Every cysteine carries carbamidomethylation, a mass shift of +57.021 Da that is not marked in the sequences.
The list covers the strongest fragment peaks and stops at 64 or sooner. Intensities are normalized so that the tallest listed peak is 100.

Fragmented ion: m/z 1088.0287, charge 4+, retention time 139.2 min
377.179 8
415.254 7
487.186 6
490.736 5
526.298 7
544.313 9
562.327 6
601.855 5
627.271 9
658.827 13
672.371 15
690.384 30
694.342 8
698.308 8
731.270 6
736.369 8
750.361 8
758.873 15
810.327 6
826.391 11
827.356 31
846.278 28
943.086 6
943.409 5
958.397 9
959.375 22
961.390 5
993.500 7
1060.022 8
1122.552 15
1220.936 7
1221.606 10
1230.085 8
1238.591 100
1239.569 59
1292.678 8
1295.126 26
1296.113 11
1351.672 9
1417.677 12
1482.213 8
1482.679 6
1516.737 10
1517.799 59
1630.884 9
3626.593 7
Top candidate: VTLTFQPASENQAEMLLPMEEDEDIPKAVETGVEMSTLR - 90%
Modifications: none
Formula: C186H302N46O67S3
Precursor error: +1.3 ppm
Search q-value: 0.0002
Protein: Transketolase-like pyrimidine-binding domain-containing protein (ECC02_003655, A0A7J6YAD1)
What each peak is: 415.254 (b4), 487.186 (int(PMEE)), 544.313 (b5-H2O), 562.327 (b5), 627.271 (int(PASENQ)), 672.371 (b6-H2O), 690.384 (b6), 736.369 (y6), 993.500 (y9), 1060.022 (y19 2+), 1122.552 (y10), 1221.606 (y11), 1230.085 (y22-NH3 2+), 1238.591 (y22 2+), 1295.126 (y23 2+), 1351.672 (y24 2+), 1516.737 (b14), 1517.799 (y14), 1630.884 (y15)

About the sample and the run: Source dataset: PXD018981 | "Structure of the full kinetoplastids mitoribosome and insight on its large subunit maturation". Organisms in this study: Leishmania tarentolae and Trypanosoma cruzi cruzi. The sample was digested using trypsin. Analysis was carried out on Q Exactive.